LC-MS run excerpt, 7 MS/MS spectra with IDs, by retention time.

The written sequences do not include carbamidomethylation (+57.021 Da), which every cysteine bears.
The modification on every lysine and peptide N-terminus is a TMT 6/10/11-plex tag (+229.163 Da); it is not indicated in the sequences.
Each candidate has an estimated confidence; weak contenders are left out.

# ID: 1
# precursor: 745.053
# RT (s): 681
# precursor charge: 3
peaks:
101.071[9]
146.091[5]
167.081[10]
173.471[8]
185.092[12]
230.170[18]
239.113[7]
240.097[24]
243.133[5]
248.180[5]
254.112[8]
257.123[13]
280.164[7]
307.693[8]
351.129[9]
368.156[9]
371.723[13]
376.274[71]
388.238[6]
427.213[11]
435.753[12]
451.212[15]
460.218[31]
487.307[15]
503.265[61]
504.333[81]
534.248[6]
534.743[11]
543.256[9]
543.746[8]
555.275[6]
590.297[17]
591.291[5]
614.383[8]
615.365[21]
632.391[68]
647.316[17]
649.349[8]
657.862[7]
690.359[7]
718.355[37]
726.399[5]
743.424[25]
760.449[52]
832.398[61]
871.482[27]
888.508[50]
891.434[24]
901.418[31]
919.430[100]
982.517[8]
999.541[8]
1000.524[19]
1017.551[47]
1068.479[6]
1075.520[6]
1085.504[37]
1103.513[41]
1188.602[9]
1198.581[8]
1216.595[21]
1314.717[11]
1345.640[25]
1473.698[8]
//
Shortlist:
1) GTN[+0.9840]SGANSPSIEQQQQK	99%
Share of listed intensity explained: 83%
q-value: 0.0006
Peak assignments: [(376.274, "y1 +K"), (504.333, "y2 +Q"), (632.391, "y3 +Q"), (760.449, "y4 +Q"), (888.508, "y5 +Q"), (1017.551, "y6 +E"), (1314.717, "y9 +PSI"), (657.862, "y9++"), (388.238, "b2 +GT"), (503.265, "b3 +N[+0.9840]"), (590.297, "b4 +S"), (647.316, "b5 +G"), (718.355, "b6 +A"), (832.398, "b7 +N"), (919.430, "b8 +S"), (1103.513, "b10 +PS"), (1216.595, "b11 +I"), (1345.640, "b12 +E"), (1473.698, "b13 +Q"), (487.307, "y2-NH3"), (614.383, "y3-H2O"), (615.365, "y3-NH3"), (743.424, "y4-NH3"), (871.482, "y5-NH3"), (999.541, "y6-H2O"), (1000.524, "y6-NH3"), (649.349, "y9-NH3++"), (901.418, "b8-H2O"), (1085.504, "b10-H2O"), (1198.581, "b11-H2O"), (690.359, "a6"), (891.434, "a8"), (1075.520, "a10"), (1188.602, "a11"), (167.081, "int(SP-H2O)"), (185.092, "int(SP)"), (243.133, "int(IE)"), (257.123, "int(QQ)"), (555.275, "int(PSIEQ)"), (101.071, "imm. Q"), (230.170, "intact tag")]

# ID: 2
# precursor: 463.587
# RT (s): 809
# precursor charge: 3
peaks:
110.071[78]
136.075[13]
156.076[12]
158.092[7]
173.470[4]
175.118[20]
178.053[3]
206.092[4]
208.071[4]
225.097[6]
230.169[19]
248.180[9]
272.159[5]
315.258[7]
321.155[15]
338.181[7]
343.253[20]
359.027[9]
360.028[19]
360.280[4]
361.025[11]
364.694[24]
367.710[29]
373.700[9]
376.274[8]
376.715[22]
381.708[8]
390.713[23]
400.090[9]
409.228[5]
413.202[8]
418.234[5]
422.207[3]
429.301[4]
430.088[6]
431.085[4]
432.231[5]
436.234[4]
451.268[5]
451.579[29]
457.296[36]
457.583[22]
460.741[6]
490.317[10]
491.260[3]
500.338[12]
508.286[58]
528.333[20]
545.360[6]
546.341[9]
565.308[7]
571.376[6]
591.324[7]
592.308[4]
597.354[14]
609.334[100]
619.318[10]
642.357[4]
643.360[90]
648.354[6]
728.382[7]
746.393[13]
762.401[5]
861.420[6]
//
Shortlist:
1) LNAN[+0.9840]HTGLYR	99%
Share of listed intensity explained: 70%
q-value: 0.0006
Peak assignments: [(175.118, "y1 +R"), (338.181, "y2 +Y"), (451.268, "y3 +L"), (508.286, "y4 +G"), (609.334, "y5 +T"), (746.393, "y6 +H"), (373.700, "y6++"), (861.420, "y7 +N[+0.9840]"), (343.253, "b1 +L"), (457.296, "b2 +N"), (528.333, "b3 +A"), (643.360, "b4 +N[+0.9840]"), (390.713, "b5++ +H"), (158.092, "y1-NH3"), (321.155, "y2-NH3"), (491.260, "y4-NH3"), (591.324, "y5-H2O"), (592.308, "y5-NH3"), (728.382, "y6-H2O"), (364.694, "y6-H2O++"), (422.207, "y7-H2O++"), (762.401, "b5-H2O"), (381.708, "b5-H2O++"), (432.231, "b6-H2O++"), (460.741, "b7-H2O++"), (315.258, "a1"), (429.301, "a2"), (500.338, "a3"), (457.583, "p-H2O+++"), (272.159, "int(TGL)"), (110.071, "imm. H"), (136.075, "imm. Y"), (230.169, "intact tag")]

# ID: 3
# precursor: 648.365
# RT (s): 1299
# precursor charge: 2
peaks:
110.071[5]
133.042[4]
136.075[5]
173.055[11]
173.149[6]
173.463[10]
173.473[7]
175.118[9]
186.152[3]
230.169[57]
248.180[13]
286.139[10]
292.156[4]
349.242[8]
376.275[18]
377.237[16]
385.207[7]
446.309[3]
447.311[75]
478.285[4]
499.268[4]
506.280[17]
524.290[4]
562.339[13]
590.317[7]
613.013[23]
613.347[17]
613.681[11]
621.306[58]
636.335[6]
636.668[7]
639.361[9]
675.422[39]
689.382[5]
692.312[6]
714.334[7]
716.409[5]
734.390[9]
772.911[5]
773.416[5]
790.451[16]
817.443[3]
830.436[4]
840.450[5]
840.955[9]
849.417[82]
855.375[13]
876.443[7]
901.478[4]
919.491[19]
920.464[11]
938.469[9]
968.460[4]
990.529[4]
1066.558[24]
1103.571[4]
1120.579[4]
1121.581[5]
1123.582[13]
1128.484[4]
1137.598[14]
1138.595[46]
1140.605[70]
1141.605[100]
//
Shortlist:
1) FEDLN[+0.9840]AK	99%
Share of listed intensity explained: 45%
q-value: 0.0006
Peak assignments: [(376.275, "y1 +K"), (447.311, "y2 +A"), (562.339, "y3 +N[+0.9840]"), (675.422, "y4 +L"), (790.451, "y5 +D"), (919.491, "y6 +E"), (377.237, "b1 +F"), (506.280, "b2 +E"), (621.306, "b3 +D"), (734.390, "b4 +L"), (849.417, "b5 +N[+0.9840]"), (773.416, "y5-NH3"), (901.478, "y6-H2O"), (349.242, "a1"), (478.285, "a2"), (639.361, "p-H2O++"), (230.169, "intact tag")]

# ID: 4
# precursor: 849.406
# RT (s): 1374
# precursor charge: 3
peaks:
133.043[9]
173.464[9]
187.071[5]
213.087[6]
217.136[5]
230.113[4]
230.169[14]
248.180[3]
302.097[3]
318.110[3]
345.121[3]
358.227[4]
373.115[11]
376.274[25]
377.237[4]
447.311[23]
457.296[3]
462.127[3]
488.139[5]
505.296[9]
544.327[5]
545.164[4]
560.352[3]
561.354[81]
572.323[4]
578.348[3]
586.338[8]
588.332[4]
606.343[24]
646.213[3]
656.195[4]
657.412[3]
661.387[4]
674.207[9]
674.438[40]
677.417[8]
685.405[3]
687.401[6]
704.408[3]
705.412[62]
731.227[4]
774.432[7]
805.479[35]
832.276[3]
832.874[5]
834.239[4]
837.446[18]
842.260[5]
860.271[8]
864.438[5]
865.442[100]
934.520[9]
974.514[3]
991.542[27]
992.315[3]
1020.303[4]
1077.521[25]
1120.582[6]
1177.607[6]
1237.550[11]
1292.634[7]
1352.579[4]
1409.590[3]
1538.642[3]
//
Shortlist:
1) FQTVCP[+15.9949]DCNGEGEMINAK with an M+2 precursor	95%
Share of listed intensity explained: 73%
Peak assignments: [(376.274, "y1 +K"), (447.311, "y2 +A"), (561.354, "y3 +N"), (674.438, "y4 +I"), (805.479, "y5 +M"), (934.520, "y6 +E"), (991.542, "y7 +G"), (1120.582, "y8 +E"), (1177.607, "y9 +G"), (377.237, "b1 +F"), (505.296, "b2 +Q"), (606.343, "b3 +T"), (705.412, "b4 +V"), (865.442, "b5 +C"), (544.327, "y3-NH3"), (657.412, "y4-NH3"), (974.514, "y7-NH3"), (588.332, "b3-H2O"), (687.401, "b4-H2O"), (578.348, "a3"), (677.417, "a4"), (837.446, "a5"), (187.071, "int(GE)"), (230.113, "int(QT)"), (318.110, "int(GEM)"), (133.043, "imm. C(cam)"), (230.169, "intact tag")]

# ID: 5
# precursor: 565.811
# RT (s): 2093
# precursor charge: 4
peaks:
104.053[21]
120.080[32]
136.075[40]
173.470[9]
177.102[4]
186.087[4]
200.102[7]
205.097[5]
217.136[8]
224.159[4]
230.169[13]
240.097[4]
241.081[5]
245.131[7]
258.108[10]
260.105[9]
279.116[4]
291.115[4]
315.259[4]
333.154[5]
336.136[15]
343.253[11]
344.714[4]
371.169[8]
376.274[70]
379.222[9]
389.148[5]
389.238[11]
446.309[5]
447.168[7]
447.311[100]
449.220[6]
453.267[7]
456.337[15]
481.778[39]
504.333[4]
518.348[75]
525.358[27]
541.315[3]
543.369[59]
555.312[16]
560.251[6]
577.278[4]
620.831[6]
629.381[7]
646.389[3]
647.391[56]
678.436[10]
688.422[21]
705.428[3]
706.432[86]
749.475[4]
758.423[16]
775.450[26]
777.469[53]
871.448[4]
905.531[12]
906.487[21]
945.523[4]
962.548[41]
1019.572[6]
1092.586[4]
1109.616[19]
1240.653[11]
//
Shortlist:
1) IISYAQGFMLMQEAAK with an M+1 precursor	99%
Share of listed intensity explained: 87%
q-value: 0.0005
Peak assignments: [(376.274, "y1 +K"), (447.311, "y2 +A"), (224.159, "y2++"), (518.348, "y3 +A"), (647.391, "y4 +E"), (775.450, "y5 +Q"), (906.487, "y6 +M"), (1019.572, "y7 +L"), (343.253, "b1 +I"), (456.337, "b2 +I"), (543.369, "b3 +S"), (706.432, "b4 +Y"), (777.469, "b5 +A"), (905.531, "b6 +Q"), (962.548, "b7 +G"), (1109.616, "b8 +F"), (1240.653, "b9 +M"), (629.381, "y4-H2O"), (758.423, "y5-NH3"), (379.222, "y5-H2O++"), (525.358, "b3-H2O"), (688.422, "b4-H2O"), (945.523, "b7-NH3"), (1092.586, "b8-NH3"), (315.259, "a1"), (678.436, "a4"), (749.475, "a5"), (177.102, "int(GF-CO)"), (186.087, "int(QG)"), (200.102, "int(AQ)"), (205.097, "int(GF)"), (217.136, "int(ML-CO)"), (240.097, "int(QE-H2O)"), (245.131, "int(ML)"), (258.108, "int(QE)"), (260.105, "int(MQ)"), (279.116, "int(FM)"), (333.154, "int(QGF)"), (336.136, "int(GFM)"), (389.148, "int(MQE)"), (449.220, "int(GFML)"), (104.053, "imm. M"), (120.080, "imm. F"), (136.075, "imm. Y"), (230.169, "intact tag")]

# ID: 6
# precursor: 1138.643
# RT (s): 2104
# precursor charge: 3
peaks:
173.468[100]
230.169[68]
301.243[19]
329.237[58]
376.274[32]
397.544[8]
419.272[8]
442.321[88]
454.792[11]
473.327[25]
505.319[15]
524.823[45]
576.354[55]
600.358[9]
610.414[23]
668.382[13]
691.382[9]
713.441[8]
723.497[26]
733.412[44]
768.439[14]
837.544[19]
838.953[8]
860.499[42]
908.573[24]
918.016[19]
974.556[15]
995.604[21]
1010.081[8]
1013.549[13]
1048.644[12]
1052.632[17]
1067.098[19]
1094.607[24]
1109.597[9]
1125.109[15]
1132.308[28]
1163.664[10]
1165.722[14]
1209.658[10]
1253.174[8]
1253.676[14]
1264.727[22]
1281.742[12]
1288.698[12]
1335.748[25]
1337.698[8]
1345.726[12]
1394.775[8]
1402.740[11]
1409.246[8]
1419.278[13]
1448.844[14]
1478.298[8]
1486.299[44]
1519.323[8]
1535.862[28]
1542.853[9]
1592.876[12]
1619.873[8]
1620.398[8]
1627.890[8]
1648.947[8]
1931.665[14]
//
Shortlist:
1) VLPALNASGIDNALDALSLATDKDAEK with an M+1 precursor	99%
Share of listed intensity explained: 71%
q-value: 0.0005
Peak assignments: [(376.274, "y1 +K"), (505.319, "y2 +E"), (576.354, "y3 +A"), (691.382, "y4 +D"), (1048.644, "y5 +K"), (524.823, "y5++"), (1163.664, "y6 +D"), (1264.727, "y7 +T"), (1335.748, "y8 +A"), (668.382, "y8++"), (1448.844, "y9 +L"), (1535.862, "y10 +S"), (768.439, "y10++"), (1648.947, "y11 +L"), (860.499, "y12++ +A"), (918.016, "y13++ +D"), (974.556, "y14++ +L"), (1010.081, "y15++ +A"), (1067.098, "y16++ +N"), (1209.658, "y19++ +GID"), (1253.174, "y20++ +S"), (1288.698, "y21++ +A"), (1345.726, "y22++ +N"), (1486.299, "y25++ +PAL"), (1542.853, "y26++ +L"), (329.237, "b1 +V"), (442.321, "b2 +L"), (610.414, "b4 +PA"), (723.497, "b5 +L"), (837.544, "b6 +N"), (908.573, "b7 +A"), (995.604, "b8 +S"), (1052.632, "b9 +G"), (1165.722, "b10 +I"), (1394.775, "b12 +DN"), (1419.278, "b24++"), (1519.323, "b26++ +AE"), (301.243, "a1"), (1132.308, "p-H2O+++"), (230.169, "intact tag"), (1253.676, "y20++ iso1")]

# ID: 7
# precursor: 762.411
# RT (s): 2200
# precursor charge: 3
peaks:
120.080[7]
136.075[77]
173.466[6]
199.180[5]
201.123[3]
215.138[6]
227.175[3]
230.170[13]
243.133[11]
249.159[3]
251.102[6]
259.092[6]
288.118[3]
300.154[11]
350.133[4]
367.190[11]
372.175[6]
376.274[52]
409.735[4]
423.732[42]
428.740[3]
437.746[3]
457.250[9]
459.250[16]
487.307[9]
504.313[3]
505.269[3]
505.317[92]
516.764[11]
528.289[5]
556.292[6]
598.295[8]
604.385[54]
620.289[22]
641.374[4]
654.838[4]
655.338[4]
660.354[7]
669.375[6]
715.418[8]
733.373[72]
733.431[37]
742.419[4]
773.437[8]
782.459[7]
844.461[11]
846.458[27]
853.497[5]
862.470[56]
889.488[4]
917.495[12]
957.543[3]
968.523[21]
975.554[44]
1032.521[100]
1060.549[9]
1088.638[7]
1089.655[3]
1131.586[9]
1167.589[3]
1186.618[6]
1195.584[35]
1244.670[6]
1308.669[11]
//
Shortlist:
1) M[+15.9949]GADLIADYIIEEVEK with an M+2 precursor	99%
Share of listed intensity explained: 81%
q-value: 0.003
Peak assignments: [(376.274, "y1 +K"), (505.317, "y2 +E"), (604.385, "y3 +V"), (733.431, "y4 +E"), (862.470, "y5 +E"), (975.554, "y6 +I"), (1088.638, "y7 +I"), (620.289, "b4"), (733.373, "b5 +L"), (846.458, "b6 +I"), (917.495, "b7 +A"), (1032.521, "b8 +D"), (1195.584, "b9 +Y"), (1308.669, "b10 +I"), (487.307, "y2-H2O"), (715.418, "y4-H2O"), (844.461, "y5-H2O"), (957.543, "y6-H2O"), (556.292, "b4-CH4SO"), (669.375, "b5-CH4SO"), (782.459, "b6-CH4SO"), (853.497, "b7-CH4SO"), (968.523, "b8-CH4SO"), (1131.586, "b9-CH4SO"), (1244.670, "b10-CH4SO"), (1167.589, "a9"), (199.180, "int(LI-CO)"), (215.138, "int(IE-CO)"), (227.175, "int(LI)"), (243.133, "int(IE)"), (259.092, "int(EE)"), (300.154, "int(ADL)"), (350.133, "int(ADY)"), (372.175, "int(IEE)"), (136.075, "imm. Y"), (230.170, "intact tag")]

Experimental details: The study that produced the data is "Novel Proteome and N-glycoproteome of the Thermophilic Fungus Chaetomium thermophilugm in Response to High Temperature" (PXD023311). The analysed material came from Thermochaetoides thermophila. Sample conditions: strain: CGMCC 3.17990; material: mycelium; medium: CCM medium; time: 3 days growth; temperature: 30, 50 and 55 °C mixed in one TMT set; fraction: 7. The proteins had been digested by trypsin. Recorded with HCD fragmentation (instrument: Q Exactive Plus).